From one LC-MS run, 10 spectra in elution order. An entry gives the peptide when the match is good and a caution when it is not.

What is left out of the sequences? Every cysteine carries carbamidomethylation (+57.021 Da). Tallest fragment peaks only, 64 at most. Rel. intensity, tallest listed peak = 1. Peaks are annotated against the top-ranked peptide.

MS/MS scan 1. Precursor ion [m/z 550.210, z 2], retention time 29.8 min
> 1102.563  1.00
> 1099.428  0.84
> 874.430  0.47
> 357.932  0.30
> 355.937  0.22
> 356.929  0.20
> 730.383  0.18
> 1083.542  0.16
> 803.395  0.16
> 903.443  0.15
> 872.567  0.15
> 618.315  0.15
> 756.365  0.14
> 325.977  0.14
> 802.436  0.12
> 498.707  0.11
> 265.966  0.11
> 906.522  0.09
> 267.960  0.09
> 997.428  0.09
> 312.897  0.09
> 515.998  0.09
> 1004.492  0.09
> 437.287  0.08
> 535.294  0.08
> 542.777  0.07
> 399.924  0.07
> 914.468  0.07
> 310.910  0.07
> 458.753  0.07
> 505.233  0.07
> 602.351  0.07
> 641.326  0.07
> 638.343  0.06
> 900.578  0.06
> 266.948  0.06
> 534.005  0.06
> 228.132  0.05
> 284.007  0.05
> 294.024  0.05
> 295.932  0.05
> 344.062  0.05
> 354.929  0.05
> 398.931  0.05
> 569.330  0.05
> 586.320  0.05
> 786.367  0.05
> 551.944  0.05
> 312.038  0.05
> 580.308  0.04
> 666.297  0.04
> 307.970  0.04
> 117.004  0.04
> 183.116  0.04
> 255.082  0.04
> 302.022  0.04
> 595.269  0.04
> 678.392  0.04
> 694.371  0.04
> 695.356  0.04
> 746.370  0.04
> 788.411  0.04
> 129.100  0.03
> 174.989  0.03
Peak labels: -
Call: unidentified

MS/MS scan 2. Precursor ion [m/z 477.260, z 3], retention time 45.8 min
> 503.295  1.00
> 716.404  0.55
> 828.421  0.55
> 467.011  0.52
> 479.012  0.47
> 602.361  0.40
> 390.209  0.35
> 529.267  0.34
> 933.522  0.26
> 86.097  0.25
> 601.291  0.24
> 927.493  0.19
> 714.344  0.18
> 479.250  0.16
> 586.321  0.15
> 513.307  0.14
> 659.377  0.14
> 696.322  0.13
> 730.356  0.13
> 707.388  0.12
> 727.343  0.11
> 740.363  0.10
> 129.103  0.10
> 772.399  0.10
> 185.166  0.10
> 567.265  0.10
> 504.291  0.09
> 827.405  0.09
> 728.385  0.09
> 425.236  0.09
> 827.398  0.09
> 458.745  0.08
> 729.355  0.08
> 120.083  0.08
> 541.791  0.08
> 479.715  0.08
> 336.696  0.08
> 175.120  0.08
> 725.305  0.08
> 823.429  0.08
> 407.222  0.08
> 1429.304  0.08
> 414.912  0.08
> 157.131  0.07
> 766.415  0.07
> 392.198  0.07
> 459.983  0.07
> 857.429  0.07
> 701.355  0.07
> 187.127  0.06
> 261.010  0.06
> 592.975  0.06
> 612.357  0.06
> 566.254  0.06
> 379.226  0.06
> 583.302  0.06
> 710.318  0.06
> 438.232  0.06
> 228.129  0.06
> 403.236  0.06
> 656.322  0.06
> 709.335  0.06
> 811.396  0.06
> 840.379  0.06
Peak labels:
175.120	y_1 +R
390.209	y_3 +NT
503.295	y_4 +L
602.361	y_5 +V
716.404	y_6 +N
601.291	b_5
828.421	b_7 +LN
927.493	b_8 +V
811.396	b_7-NH3
86.097	L/I immonium
Call: KSQEQLNVLNTR (prob. 0.90)

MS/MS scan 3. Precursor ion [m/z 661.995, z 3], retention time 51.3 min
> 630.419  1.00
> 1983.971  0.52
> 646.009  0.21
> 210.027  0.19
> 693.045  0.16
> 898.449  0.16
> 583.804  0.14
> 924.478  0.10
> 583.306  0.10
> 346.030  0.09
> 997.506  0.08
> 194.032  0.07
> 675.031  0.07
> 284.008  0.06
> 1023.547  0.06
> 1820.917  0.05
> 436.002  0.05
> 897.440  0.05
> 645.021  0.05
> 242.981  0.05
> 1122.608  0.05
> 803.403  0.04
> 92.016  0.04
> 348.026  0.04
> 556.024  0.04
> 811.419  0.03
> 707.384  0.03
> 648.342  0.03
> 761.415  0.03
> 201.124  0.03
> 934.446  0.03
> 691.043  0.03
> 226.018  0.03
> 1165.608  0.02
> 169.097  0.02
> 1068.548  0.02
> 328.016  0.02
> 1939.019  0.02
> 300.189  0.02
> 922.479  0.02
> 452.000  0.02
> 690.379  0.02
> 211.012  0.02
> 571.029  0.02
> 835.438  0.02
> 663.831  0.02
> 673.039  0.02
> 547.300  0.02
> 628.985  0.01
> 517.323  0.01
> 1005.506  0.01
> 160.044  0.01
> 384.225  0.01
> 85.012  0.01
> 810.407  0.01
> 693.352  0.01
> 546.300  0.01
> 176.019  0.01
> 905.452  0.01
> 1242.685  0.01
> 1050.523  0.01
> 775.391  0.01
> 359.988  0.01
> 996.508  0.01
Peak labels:
707.384	y_5
835.438	y_6 +Q
922.479	y_7 +S
1050.523	y_8 +Q
803.403	b_6
934.446	b_7 +M
905.452	y_7-NH3
1983.971	p
Call: LQRFEEMQSQEFQKR (prob. 0.90)
Further peaks fit a co-eluting peptide: GVPAVSYTGSQVR [z=2] - y_5 546.300, y_7 810.407, y_8 897.440, y_9 996.508

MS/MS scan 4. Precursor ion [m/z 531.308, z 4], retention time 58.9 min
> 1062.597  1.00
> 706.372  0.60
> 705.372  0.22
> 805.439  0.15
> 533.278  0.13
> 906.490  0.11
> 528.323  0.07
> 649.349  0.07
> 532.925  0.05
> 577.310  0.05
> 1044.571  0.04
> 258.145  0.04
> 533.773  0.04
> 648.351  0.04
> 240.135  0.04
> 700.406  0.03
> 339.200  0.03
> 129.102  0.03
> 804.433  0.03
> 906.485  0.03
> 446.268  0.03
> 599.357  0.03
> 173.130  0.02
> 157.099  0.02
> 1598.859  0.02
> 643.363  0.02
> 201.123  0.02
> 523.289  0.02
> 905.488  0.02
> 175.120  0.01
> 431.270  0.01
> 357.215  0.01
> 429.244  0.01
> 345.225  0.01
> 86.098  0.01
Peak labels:
175.120	y_1 +R
431.270	y_4 +AGK
528.323	y_5 +P
599.357	y_6 +A
700.406	y_7 +T
Call: AHVTKPVVSYIAGVTAPAGKR (prob. 0.90)
Protein match: Succinate--CoA ligase [ADP-forming] subunit alpha (sucD, C3K6N1) | Species: Pseudomonas fluorescens
Further peaks fit a co-eluting peptide: GVTVGAMTGLR [z=2] - b_3 258.145, y_3 345.225, y_4 446.268, y_5 577.310, y_6 648.351, y_7 705.372, y_8 804.433, y_9 905.488

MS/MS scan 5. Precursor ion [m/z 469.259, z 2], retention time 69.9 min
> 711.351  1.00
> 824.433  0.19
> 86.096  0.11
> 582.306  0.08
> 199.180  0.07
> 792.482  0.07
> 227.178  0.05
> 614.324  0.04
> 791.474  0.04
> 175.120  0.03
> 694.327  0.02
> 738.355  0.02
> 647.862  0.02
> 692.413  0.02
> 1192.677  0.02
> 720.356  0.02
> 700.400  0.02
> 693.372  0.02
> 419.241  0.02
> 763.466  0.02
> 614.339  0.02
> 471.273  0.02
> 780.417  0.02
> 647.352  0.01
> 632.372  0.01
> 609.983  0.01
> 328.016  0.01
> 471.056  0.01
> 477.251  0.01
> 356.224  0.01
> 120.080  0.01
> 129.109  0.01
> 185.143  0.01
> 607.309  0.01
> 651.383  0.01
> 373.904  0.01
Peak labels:
175.120	y_1 +R
419.241	y_3 +LM
582.306	y_4 +Y
711.351	y_5 +E
824.433	y_6 +L
227.178	b_2 +IL
356.224	b_3 +E
632.372	b_5 +YL
694.327	y_5-NH3
199.180	a_2
86.096	L/I immonium
Call: ILEYLMR (prob. 0.90)

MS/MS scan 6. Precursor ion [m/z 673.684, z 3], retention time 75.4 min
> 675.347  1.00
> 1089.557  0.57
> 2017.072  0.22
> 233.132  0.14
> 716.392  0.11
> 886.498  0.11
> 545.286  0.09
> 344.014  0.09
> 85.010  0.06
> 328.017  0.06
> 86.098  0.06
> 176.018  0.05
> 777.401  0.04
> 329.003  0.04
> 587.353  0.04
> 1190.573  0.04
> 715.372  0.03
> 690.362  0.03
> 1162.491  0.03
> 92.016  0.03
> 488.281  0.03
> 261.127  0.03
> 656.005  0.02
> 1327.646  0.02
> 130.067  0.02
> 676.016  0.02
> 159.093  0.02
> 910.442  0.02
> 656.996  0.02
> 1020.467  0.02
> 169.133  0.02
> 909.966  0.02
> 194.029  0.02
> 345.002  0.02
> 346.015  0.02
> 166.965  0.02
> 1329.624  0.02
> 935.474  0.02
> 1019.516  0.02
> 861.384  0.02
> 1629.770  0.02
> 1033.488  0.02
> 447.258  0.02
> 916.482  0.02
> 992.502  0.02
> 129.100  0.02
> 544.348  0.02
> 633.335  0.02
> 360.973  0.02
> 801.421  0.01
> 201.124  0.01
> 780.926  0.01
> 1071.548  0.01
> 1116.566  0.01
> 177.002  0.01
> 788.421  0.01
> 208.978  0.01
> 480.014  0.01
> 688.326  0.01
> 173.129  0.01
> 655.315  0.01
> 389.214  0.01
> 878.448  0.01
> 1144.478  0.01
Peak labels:
389.214	y_3 +DVR
488.281	y_4 +V
587.353	y_5 +V
716.392	y_6 +E
886.498	y_8 +GI
909.966	y_16^2+
201.124	b_2 +SL
1020.467	b_9
1190.573	b_11 +LG
173.129	a_2
86.098	L/I immonium
Call: SLNTM(ox)AEKELGIEVVDVR (prob. 0.90)

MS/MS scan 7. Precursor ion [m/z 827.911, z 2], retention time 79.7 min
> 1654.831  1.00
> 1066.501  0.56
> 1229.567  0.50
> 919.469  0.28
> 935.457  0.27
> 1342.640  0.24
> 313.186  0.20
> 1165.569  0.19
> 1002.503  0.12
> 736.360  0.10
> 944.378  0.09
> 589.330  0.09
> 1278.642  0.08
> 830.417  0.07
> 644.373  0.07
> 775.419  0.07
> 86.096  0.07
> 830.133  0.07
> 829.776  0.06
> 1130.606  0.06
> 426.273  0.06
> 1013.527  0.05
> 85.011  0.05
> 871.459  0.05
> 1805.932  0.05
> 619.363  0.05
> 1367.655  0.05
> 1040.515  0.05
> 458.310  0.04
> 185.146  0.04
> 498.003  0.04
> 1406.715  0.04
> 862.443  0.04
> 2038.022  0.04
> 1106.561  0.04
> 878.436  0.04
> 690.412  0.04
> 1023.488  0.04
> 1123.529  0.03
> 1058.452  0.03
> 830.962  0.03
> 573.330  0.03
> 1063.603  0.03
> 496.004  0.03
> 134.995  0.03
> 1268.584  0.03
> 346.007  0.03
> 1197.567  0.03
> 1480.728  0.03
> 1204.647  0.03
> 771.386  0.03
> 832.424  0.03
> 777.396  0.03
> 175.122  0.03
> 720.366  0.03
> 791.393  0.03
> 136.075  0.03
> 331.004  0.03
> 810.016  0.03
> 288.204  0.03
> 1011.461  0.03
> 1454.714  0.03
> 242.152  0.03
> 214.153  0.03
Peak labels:
175.122	y_1 +R
288.204	y_2 +I
458.310	y_4 +AV
573.330	y_5 +D
644.373	y_6 +A
791.393	y_7 +M(ox)
878.436	y_8 +S
935.457	y_9 +G
1066.501	y_10 +M
1229.567	y_11 +Y
1342.640	y_12 +L
313.186	b_3 +AIQ
426.273	b_4 +L
589.330	b_5 +Y
720.366	b_6 +M
777.396	b_7 +G
1011.461	b_9 +SM(ox)
1268.584	b_12 +ADA
1367.655	b_13 +V
1480.728	b_14 +I
871.459	y_9-CH4SO
1002.503	y_10-CH4SO
1165.569	y_11-CH4SO
1278.642	y_12-CH4SO
1406.715	y_13-CH4SO
1654.831	p
214.153	int(IQ-CO)
242.152	int(IQ)
86.096	L/I immonium
136.075	Y immonium
Call: AIQLYMGSM(ox)ADAVIR (prob. 0.45); alternatively AIQLYM(ox)GSMADAVIR (prob. 0.45)
The peaks do not settle the modification site.
Protein match: Small ribosomal subunit protein uS2 (rpsB, Q3KHB2) | Species: Pseudomonas fluorescens

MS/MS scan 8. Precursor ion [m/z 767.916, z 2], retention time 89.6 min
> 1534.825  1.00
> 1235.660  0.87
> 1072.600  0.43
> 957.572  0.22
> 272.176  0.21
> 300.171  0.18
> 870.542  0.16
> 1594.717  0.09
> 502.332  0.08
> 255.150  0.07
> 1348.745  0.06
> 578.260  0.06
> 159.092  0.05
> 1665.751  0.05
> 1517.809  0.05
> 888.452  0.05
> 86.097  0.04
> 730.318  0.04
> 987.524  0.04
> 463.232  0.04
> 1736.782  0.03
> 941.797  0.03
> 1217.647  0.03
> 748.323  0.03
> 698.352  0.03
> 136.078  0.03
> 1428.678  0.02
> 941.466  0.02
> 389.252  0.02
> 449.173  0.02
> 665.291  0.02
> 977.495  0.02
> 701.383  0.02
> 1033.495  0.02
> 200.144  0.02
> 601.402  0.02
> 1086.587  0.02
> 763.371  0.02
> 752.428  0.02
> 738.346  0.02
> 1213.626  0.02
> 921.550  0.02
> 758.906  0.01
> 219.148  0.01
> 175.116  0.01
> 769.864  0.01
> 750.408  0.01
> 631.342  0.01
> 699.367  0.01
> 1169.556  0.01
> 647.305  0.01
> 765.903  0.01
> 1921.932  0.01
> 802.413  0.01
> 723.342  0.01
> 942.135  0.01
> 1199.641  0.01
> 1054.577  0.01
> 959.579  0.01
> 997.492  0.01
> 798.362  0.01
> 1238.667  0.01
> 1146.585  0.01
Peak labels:
175.116	y_1 +R
389.252	y_3 +TL
502.332	y_4 +L
601.402	y_5 +V
870.542	y_8 +TPA
957.572	y_9 +S
1072.600	y_10 +D
1235.660	y_11 +Y
1348.745	y_12 +L
300.171	b_2 +WL
463.232	b_3 +Y
578.260	b_4 +D
665.291	b_5 +S
1033.495	b_9
1146.585	b_10 +L
1054.577	y_10-H2O
1217.647	y_11-H2O
748.323	b_6-H2O
272.176	a_2
758.906	p-H2O^2+
1534.825	p
86.097	L/I immonium
136.078	Y immonium
159.092	W immonium
Call: WLYDSTPAVLTLR (prob. 0.85); alternatively WIYDSTPAVLTLR (prob. 0.15)
I/L variants: identical fragment masses.

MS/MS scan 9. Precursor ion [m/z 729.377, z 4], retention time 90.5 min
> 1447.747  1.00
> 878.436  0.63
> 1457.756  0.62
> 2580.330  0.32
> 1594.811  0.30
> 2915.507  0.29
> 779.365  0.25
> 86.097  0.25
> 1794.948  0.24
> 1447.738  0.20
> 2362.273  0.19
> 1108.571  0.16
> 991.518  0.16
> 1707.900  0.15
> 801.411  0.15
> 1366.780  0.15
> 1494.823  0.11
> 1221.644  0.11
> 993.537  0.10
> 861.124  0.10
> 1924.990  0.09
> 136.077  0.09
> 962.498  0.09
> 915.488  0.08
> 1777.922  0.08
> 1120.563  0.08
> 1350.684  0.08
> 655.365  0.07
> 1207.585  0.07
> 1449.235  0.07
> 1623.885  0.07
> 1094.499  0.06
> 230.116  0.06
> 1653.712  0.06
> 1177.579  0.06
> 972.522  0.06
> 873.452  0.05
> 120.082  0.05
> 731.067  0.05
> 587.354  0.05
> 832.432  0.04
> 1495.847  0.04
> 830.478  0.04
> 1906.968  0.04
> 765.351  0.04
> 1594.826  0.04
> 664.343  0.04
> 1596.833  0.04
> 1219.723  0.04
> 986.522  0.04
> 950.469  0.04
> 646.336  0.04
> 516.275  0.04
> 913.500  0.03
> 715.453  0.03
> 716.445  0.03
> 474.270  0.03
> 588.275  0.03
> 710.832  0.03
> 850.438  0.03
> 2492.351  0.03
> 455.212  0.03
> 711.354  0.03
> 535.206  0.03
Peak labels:
474.270	y_4
587.354	y_5 +I
715.453	y_6 +K
830.478	y_7 +D
993.537	y_8 +Y
1108.571	y_9 +D
1221.644	y_10 +I
1350.684	y_11 +E
1447.747	y_12 +P
1594.811	y_13 +F
1707.900	y_14 +I
2362.273	y_20
2580.330	y_22 +SM
1094.499	b_10
1207.585	b_11 +I
535.206	b_5-H2O
455.212	int(PEID)
86.097	L/I immonium
120.082	F immonium
136.077	Y immonium
Call: GNYSMGVKEQIIFPEIDYDKIDALR (prob. 0.90)
Protein match: Large ribosomal subunit protein uL5 (rplE, Q3K600) | Species: Pseudomonas fluorescens

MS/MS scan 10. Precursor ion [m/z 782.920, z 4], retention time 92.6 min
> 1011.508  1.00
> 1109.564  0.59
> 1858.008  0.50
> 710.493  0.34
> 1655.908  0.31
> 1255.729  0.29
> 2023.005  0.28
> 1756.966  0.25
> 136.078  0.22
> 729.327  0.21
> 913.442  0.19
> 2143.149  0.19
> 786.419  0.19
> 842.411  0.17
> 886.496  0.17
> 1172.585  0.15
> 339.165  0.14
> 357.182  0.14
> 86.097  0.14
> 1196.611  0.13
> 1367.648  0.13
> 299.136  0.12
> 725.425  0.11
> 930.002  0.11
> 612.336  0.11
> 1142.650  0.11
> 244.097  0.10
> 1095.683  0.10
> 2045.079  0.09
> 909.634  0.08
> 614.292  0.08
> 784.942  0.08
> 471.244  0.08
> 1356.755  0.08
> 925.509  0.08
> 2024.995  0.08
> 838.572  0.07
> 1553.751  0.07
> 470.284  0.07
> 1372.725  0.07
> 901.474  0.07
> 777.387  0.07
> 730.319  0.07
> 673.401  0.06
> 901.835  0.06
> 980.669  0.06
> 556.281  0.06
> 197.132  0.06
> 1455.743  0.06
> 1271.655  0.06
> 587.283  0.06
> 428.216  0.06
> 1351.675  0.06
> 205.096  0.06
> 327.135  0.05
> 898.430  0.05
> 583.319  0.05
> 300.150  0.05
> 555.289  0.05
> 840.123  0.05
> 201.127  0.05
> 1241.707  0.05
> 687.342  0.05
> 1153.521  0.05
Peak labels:
710.493	y_6
838.572	y_7 +K
909.634	y_8 +A
980.669	y_9 +A
1095.683	y_10 +D
1255.729	y_11 +C
1655.908	y_15
1756.966	y_16 +T
1858.008	y_17 +T
244.097	b_3 +AGD
357.182	b_4 +I
428.216	b_5 +A
612.336	b_7 +AL
725.425	b_8 +I
1172.585	b_12
1271.655	b_13 +V
1372.725	b_14 +T
339.165	b_4-H2O
1455.743	b_15-H2O
86.097	L/I immonium
Call: AGDIAALIGM(ox)KDVTTGETLCDAAKPIILVR (prob. 0.99)
Protein match: Elongation factor G (fusA, A0A5E6TPG5) | Species: Pseudomonas fluorescens

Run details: Sample organism: Pseudomonas fluorescens. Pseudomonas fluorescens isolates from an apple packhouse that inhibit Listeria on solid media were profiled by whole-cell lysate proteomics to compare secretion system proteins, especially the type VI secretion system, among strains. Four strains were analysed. Sample details: material: cells; medium: BHI broth; time: 24 h growth; extract: whole-cell lysate, tryptic digest. Enzyme used for proteolysis: trypsin. MS instrument: TripleTOF 6600.